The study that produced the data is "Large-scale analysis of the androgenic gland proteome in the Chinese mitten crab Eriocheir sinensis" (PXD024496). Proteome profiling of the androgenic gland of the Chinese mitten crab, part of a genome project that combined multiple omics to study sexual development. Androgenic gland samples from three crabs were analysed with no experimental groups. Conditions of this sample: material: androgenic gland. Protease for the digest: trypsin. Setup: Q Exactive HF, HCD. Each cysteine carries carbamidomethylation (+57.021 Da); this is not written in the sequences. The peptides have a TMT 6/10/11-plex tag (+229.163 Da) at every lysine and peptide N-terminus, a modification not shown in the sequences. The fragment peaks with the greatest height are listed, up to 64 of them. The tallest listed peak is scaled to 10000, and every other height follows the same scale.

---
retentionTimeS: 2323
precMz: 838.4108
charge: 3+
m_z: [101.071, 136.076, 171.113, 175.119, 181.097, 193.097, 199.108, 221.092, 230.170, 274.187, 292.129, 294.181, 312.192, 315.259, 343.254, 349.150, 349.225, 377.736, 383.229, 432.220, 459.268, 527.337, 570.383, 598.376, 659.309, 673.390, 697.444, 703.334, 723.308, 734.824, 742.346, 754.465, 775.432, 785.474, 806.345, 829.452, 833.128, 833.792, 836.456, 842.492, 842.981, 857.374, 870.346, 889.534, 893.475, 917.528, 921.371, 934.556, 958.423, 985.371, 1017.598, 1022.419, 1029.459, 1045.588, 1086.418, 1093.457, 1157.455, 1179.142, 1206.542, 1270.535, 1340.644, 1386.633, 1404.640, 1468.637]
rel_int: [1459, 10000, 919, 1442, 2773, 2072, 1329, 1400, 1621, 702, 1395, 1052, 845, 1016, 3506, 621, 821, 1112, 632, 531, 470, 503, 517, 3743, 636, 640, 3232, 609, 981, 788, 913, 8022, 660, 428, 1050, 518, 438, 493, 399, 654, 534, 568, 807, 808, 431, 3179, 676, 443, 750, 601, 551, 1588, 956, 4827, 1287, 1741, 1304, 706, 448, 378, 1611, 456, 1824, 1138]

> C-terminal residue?
Residue: arginine (R).

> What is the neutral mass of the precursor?
Mass (neutral) 2512.211 Da, computed as (m/z − 1.00728) × 3.

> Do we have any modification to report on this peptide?
Yes, this peptide has oxidation on M15 and oxidation on M18.

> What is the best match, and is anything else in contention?
- IPSAVGYQPTLATDM[Oxidation]GSM[Oxidation]QER, high

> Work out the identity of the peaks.
175.119  y1
432.220  y3
723.308  y6
870.346  y7
985.371  y8
1086.418  y9
1157.455  y10
1270.535  y11
1468.637  y13
734.824  y13++
958.423  y17++
343.254  b1
527.337  b3
598.376  b4
697.444  b5
754.465  b6
917.528  b7
1045.588  b8
659.309  y6-CH4SO
806.345  y7-CH4SO
921.371  y8-CH4SO
1022.419  y9-CH4SO
1093.457  y10-CH4SO
1206.542  y11-CH4SO
1404.640  y13-CH4SO
315.259  a1
570.383  a4
889.534  a7
1017.598  a8
171.113  int AV
181.097  int PT-H2O
193.097  int GY-CO
199.108  int PT
221.092  int GY
292.129  int YQ
294.181  int PTL-H2O
312.192  int PTL
349.150  int GYQ
383.229  int PTLA
101.071  Q immonium
136.076  Y immonium
230.170  whole tag

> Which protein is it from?
ATP synthase subunit beta (ATPase, A0AAF0Z413), residues 322 to 342.